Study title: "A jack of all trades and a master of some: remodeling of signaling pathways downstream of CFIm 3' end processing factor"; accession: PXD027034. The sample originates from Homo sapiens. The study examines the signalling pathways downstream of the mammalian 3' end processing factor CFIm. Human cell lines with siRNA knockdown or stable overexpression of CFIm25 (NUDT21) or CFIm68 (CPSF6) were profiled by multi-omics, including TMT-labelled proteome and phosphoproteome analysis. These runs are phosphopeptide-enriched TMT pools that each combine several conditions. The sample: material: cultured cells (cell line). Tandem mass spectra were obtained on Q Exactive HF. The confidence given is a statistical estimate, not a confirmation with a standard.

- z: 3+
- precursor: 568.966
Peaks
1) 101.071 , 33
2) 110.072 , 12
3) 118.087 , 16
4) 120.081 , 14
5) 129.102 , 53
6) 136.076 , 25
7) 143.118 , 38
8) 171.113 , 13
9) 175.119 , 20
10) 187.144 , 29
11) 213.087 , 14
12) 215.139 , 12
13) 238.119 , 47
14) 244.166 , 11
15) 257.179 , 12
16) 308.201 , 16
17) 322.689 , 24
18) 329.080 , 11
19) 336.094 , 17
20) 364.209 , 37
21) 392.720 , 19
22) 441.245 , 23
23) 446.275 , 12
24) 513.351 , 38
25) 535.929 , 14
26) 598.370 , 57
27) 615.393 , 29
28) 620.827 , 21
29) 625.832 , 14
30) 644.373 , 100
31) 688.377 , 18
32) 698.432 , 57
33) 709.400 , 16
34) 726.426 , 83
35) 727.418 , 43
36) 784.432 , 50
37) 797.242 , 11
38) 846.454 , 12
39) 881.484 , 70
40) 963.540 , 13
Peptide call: TLRLNQPGT[+79.9663]PTRTAV
Reliability: firm
Mods: phosphorylation on T9
Calculated monoisotopic mass: 1703.8720 Da
Intensity explained: 63%
Cleavages seen: 6 of 14
Source protein: Dual specificity mitogen-activated protein kinase kinase 2 (MAP2K2, P36507)
Protein's organism: Homo sapiens
Observed mass: 1703.876 Da
Ions assigned:
101.071  imm Q
118.087  y1
171.113  y2-H2O
187.144  a2
215.139  b2
322.689  y6²⁺
336.094  internal PGT[+79.9663]
364.209  y7-H3PO4²⁺
392.720  y8-H3PO4²⁺
441.245  y9-H3PO4²⁺
446.275  y4
598.370  b5
644.373  y6
698.432  a6
709.400  b6-NH3
726.426  b6
727.418  y7-H3PO4
784.432  y8-H3PO4
881.484  y9-H3PO4
963.540  b9-H3PO4